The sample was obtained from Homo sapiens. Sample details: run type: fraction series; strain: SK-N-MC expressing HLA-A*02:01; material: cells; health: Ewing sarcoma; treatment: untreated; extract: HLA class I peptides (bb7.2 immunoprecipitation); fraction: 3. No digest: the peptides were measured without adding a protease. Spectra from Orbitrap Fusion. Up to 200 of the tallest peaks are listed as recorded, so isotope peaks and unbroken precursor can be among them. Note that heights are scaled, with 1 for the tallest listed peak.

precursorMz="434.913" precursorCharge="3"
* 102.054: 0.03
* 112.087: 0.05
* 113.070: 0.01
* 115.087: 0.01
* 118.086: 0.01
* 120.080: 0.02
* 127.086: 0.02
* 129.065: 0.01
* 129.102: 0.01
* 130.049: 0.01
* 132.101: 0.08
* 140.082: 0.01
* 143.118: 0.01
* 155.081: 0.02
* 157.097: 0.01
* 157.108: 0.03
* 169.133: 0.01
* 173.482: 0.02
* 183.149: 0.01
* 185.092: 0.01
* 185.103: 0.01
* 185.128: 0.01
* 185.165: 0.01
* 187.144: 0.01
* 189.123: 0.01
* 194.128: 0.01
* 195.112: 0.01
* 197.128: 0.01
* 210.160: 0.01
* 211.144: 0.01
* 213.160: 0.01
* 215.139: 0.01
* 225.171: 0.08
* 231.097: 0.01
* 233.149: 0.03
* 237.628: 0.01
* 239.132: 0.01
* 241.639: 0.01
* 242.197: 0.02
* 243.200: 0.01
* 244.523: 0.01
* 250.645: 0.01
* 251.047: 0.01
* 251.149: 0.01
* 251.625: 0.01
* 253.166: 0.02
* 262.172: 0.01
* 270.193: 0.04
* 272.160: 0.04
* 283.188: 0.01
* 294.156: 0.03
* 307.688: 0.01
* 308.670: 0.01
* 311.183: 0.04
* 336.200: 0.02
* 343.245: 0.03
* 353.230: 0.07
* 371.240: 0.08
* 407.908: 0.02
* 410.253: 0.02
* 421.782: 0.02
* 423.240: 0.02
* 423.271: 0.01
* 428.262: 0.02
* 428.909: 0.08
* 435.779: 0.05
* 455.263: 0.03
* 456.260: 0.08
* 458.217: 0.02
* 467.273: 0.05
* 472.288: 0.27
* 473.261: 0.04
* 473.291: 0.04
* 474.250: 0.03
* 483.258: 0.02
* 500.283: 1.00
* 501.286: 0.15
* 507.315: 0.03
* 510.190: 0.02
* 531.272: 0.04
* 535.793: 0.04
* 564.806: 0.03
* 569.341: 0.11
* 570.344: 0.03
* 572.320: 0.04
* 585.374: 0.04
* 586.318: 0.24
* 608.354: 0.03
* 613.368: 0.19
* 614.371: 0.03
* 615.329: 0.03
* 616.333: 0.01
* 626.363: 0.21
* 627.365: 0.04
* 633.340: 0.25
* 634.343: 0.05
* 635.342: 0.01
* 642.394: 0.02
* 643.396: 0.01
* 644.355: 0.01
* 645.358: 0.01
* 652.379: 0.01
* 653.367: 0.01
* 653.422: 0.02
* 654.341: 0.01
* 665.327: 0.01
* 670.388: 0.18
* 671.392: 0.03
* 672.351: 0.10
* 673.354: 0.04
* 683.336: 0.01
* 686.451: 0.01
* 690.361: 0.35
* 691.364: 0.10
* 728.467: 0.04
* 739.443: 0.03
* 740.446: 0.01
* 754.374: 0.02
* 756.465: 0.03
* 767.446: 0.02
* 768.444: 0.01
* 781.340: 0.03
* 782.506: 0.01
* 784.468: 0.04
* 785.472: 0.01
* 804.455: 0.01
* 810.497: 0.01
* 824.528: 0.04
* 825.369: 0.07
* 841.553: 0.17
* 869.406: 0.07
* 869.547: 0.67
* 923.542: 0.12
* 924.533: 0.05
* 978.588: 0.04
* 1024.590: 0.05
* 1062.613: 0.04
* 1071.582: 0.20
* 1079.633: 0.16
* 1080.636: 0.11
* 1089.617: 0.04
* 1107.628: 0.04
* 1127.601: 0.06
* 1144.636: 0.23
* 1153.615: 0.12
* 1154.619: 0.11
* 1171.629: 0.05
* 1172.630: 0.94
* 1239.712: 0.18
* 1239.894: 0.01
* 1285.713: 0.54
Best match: RLTEIGPRM[+15.9949]TL
Probability: 0.99
Formula: C55H99N17O17S
Explained intensity: 49%
Bonds covered: 9 of 10
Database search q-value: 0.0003
Source protein: Suppressor of SWI4 1 homolog (PPAN, Q9NQ55)
Location: 271-281
Species: Homo sapiens
Observed mass: 1301.717 Da
Residues the ladder does not order: R1-L2
Ion assignments: 132.101 -> y(1) | 233.149 -> y(2) | 633.340 -> y(5) | 690.361 -> y(6) | 270.193 -> b(2) | 371.240 -> b(3) | 500.283 -> b(4) | 250.645 -> b(4) 2+ | 613.368 -> b(5) | 670.388 -> b(6) | 767.446 -> b(7) | 923.542 -> b(8) | 535.793 -> b(9) 2+ | 1171.629 -> b(10) | 586.318 -> b(10) 2+ | 215.139 -> y(2)-H2O | 569.341 -> y(5)-CH4SO | 615.329 -> y(5)-H2O | 626.363 -> y(6)-CH4SO | 672.351 -> y(6)-H2O | 564.806 -> y(10)-H2O 2+ | 253.166 -> b(2)-NH3 | 127.086 -> b(2)-NH3 2+ | 353.230 -> b(3)-H2O | 483.258 -> b(4)-NH3 | 241.639 -> b(4)-H2O 2+ | 652.379 -> b(6)-H2O | 653.367 -> b(6)-NH3 | 1107.628 -> b(10)-CH4SO | 1153.615 -> b(10)-H2O | 242.197 -> a(2) | 343.245 -> a(3) | 472.288 -> a(4) | 585.374 -> a(5) | 642.394 -> a(6) | 739.443 -> a(7) | 428.909 -> precursor-H2O 3+ | 311.183 -> int GPR | 458.217 -> int GPRM[+15.9949] | 102.054 -> Imm-E | 112.087 -> Imm-R-NH3 | 243.200 -> a(2) isotope | 473.291 -> a(4) isotope | 501.286 -> b(4) isotope | 570.344 -> y(5)-CH4SO isotope | 614.371 -> b(5) isotope | 616.333 -> y(5)-H2O isotope | 627.365 -> y(6)-CH4SO isotope | 634.343 -> y(5) isotope | 635.342 -> y(5) 2nd isotope | 643.396 -> a(6) isotope | 671.392 -> b(6) isotope | 673.354 -> y(6)-H2O isotope | 691.364 -> y(6) isotope | 740.446 -> a(7) isotope | 768.444 -> b(7) isotope | 1154.619 -> b(10)-H2O isotope